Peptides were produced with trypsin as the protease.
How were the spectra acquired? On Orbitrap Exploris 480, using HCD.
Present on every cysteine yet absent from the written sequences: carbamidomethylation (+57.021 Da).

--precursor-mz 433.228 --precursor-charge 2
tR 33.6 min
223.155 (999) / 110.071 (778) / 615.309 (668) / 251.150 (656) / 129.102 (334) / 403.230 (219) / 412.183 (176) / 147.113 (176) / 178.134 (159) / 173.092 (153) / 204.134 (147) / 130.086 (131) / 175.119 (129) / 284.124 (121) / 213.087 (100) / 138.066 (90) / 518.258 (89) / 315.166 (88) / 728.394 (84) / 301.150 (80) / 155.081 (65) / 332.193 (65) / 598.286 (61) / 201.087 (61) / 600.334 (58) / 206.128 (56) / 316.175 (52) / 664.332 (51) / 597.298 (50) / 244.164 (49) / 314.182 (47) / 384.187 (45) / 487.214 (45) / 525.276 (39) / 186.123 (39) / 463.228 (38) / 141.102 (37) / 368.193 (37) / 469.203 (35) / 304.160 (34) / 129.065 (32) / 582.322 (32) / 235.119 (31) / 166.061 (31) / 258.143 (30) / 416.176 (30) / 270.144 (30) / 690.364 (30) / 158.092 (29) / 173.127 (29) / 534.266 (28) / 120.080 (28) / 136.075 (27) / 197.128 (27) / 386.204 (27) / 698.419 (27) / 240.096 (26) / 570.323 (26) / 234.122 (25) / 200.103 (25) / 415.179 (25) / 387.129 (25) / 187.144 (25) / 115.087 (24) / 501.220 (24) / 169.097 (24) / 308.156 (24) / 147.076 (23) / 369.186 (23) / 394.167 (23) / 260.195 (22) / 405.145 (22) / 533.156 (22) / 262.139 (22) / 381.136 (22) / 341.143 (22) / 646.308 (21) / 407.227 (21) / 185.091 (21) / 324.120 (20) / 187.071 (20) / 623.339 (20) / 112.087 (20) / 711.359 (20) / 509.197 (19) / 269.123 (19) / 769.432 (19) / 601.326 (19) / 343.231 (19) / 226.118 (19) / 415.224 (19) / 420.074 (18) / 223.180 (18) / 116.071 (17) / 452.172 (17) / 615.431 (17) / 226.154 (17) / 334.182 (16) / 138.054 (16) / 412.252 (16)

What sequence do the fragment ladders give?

The precursor, m/z 433.228 with charge state 2+, has neutral mass 864.441 Da.

From a start of water plus a proton (19.018), the y ions read from the C-terminal end:
y1 147.113: +128.095 = K
y2 204.134: +57.021 = G
y3 332.193: +128.059 = Q
y4 403.230: +71.037 = A
y5 518.258: +115.028 = D
y6 615.309: +97.051 = P
y7 728.394: +113.085 = L/I
From the last y ion up to MH+: 137.05 = H

b series (read from the N-terminus; start 1.007, a proton):
b2 251.150: +250.143 = possibly H + L/I (order not shown)
b4 463.228: +212.078 = possibly D + P (order not shown)
b5 534.266: +71.038 = A
From the final b ion to the full peptide (MH+, water subtracted): 313.17 = an unassigned stretch

The spectrum is assigned to HLPDAQGK, calculated mass 864.445 Da. The steps do not tell L from I, so the letters chosen there are not shown by the ladders.

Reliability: 0.99
Identified fragments:
110.071 → immonium H
129.102 → y1-H2O
130.086 → y1-NH3
147.113 → y1
185.091 → int PD-CO
186.123 → y2-H2O
187.071 → int DA
200.103 → int AQ
204.134 → y2
213.087 → int PD
223.155 → a2
251.150 → b2
284.124 → int PDA
308.156 → y6^2
314.182 → y3-H2O
315.166 → y3-NH3
332.193 → y3
386.204 → y4-NH3
403.230 → y4
412.183 → int PDAQ
463.228 → b4
469.203 → int PDAQG
518.258 → y5
534.266 → b5
597.298 → y6-H2O
598.286 → y6-NH3
615.309 → y6
711.359 → y7-NH3
728.394 → y7